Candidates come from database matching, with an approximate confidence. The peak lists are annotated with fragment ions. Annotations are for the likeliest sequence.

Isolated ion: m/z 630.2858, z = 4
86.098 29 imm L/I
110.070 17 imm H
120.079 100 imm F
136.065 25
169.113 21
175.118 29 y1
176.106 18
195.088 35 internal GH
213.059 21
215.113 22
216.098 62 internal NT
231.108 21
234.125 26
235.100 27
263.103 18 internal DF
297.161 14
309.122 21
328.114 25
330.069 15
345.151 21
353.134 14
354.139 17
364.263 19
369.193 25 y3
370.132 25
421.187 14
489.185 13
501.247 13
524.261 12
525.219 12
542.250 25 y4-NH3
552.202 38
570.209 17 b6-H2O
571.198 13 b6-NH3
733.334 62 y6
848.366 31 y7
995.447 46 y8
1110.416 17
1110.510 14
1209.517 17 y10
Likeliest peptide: EAGDNTIVFTNFVDFDSSW[Trp->Kynurenin]GHR
Probability correct: 0.40
Competing matches: nothing close
Observed mass: 2517.114 Da

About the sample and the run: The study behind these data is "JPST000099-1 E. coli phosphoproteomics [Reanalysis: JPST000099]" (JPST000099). Taxon: Escherichia coli. Conditions of this sample: extract: phosphopeptide enrichment. The digesting enzyme was trypsin. These spectra were measured on TripleTOF 5600.